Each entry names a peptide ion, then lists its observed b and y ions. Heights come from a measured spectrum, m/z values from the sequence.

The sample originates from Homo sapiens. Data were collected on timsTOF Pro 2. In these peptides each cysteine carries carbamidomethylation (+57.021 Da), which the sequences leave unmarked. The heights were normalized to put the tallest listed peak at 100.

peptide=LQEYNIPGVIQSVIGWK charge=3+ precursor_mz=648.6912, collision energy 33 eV
390.214; 46 <y3>
503.298; 49 <y4>
592.345; 58 <y11^2>
648.299; 100 <b5>
689.398; 22 <y6>
761.383; 22 <b6>
817.457; 42 <y7>
915.457; 42 <b8>
930.541; 39 <y8>
1086.631; 81 <y10>
1183.683; 22 <y11>

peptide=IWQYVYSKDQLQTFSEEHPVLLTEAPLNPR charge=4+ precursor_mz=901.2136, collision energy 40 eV
272.172; 62 <y2>
298.679; 66 <y5^2>
300.171; 63 <b2>
386.215; 99 <y3>
428.229; 100 <b3>
499.299; 53 <y4>
591.293; 88 <b4>
592.293; 63 <b9^2>
596.352; 90 <y5>
656.322; 16 <b10^2>
660.388; 70 <y12^2>
667.389; 56 <y6>
690.361; 47 <b5>
712.864; 66 <b11^2>
728.917; 49 <y13^2>
776.893; 33 <b12^2>
853.424; 49 <b6>
857.960; 45 <y15^2>
897.479; 34 <y8>
901.476; 71 <y16^2>
975.010; 15 <y17^2>
1010.563; 15 <y9>
1025.534; 38 <y18^2>
1073.510; 16 <b17^2>
1089.563; 32 <y19^2>
1123.647; 18 <y10>
1146.105; 16 <y20^2>
1210.134; 56 <y21^2>
1222.715; 33 <y11>
1267.648; 38 <y22^2>
1296.642; 90 <b21^2>
1311.637; 70 <b10>
1319.768; 18 <y12>
1331.695; 14 <y23^2>
1375.211; 15 <y24^2>
1456.743; 30 <y25^2>

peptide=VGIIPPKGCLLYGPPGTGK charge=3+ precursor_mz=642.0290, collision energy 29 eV
270.181; 62 <b3>
278.658; 60 <y6^2>
383.265; 60 <b4>
459.256; 87 <y5>
556.309; 27 <y6>
613.330; 57 <y7>
722.884; 43 <y14^2>
771.411; 100 <y15^2>
776.394; 54 <y8>
827.953; 46 <y16^2>
889.487; 38 <b18^2>
913.006; 23 <y18^2>
922.518; 39 <b9>
1035.602; 22 <b10>
1148.686; 13 <b11>
1219.614; 22 <y12>
1347.709; 24 <y13>
1444.762; 11 <y14>

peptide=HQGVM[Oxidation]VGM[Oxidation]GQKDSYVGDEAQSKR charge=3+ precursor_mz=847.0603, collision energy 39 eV
266.125; 70 <b2>
303.214; 49 <y2>
323.146; 66 <b3>
390.246; 15 <y3>
422.215; 100 <b4>
518.305; 53 <y4>
569.250; 82 <b5>
576.786; 92 <y10^2>
589.342; 49 <y5>
650.792; 86 <b12^2>
668.318; 43 <b6>
694.308; 72 <b13^2>
718.384; 30 <y6>
725.340; 36 <b7>
741.863; 30 <y13^2>
775.840; 19 <b14^2>
825.374; 78 <b15^2>
833.411; 32 <y7>
834.403; 15 <y15^2>
890.433; 91 <y8>
911.398; 31 <b17^2>
929.397; 14 <b9>
936.431; 14 <y17^2>
985.965; 43 <y18^2>
989.501; 80 <y9>
1011.438; 49 <b19^2>
1057.455; 14 <b10>
1059.483; 30 <y19^2>
1137.528; 65 <y21^2>
1152.564; 38 <y10>
1183.031; 34 <b22^2>
1201.557; 46 <y22^2>
1239.596; 61 <y11>
1300.577; 28 <b12>
1354.623; 31 <y12>

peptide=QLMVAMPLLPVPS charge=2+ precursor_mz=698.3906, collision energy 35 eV
203.103; 100 <y2>
373.190; 89 <b3>
399.224; 55 <y4>
543.296; 63 <b5>
625.392; 61 <y6>
674.336; 61 <b6>
722.445; 26 <y7>
884.473; 53 <b8>
997.557; 61 <b9>
1154.631; 84 <y11>

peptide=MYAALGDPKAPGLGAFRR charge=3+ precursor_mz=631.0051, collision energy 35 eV
295.111; 14 <b2>
360.219; 11 <y6^2>
366.148; 12 <b3>
437.185; 14 <b4>
437.256; 22 <y8^2>
472.775; 12 <y9^2>
478.288; 3 <y3>
585.349; 100 <y11^2>
586.792; 3 <b12^2>
606.347; 3 <y5>
671.373; 10 <y13^2>
719.431; 8 <y6>
727.915; 15 <y14^2>
763.434; 15 <y15^2>
798.952; 12 <y16^2>
873.505; 15 <y8>
880.484; 12 <y17^2>
944.542; 7 <y9>
1072.637; 6 <y10>

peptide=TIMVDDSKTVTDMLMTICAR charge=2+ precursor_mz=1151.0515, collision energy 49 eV
346.180; 18 <b3>
519.271; 32 <y4>
620.318; 100 <y5>
675.302; 18 <b6>
762.334; 32 <b7>
890.429; 37 <b8>
991.477; 16 <b9>
995.484; 32 <y8>
1090.545; 60 <b10>
1211.558; 19 <y10>
1411.674; 44 <y12>

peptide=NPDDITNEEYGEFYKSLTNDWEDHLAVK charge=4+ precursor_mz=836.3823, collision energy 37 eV
442.157; 36 <b4>
499.259; 38 <y8^2>
555.241; 100 <b5>
567.361; 11 <y5>
656.289; 42 <b6>
664.318; 28 <y11^2>
682.388; 41 <y6>
811.431; 28 <y7>
899.374; 43 <b8>
951.905; 12 <b16^2>
1028.417; 11 <b9>
1076.521; 84 <y18^2>
1158.053; 22 <y19^2>
1191.480; 42 <b10>
1327.628; 52 <y11>

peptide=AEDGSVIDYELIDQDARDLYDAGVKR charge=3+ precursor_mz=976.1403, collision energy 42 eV
316.114; 15 <b3>
373.135; 47 <b4>
460.167; 26 <b5>
530.341; 13 <y5>
559.236; 49 <b6>
596.825; 29 <y10^2>
632.344; 33 <y11^2>
672.320; 11 <b7>
689.857; 27 <y12^2>
753.887; 12 <y13^2>
924.484; 56 <y16^2>
950.410; 27 <b9>
989.005; 89 <y17^2>
1036.542; 15 <y9>
1070.537; 28 <y18^2>
1128.051; 79 <y19^2>
1184.593; 56 <y20^2>
1234.127; 30 <y21^2>
1277.643; 100 <y22^2>
1305.621; 27 <b12>
1306.154; 27 <y23^2>
1312.604; 31 <b24^2>
1363.667; 26 <y24^2>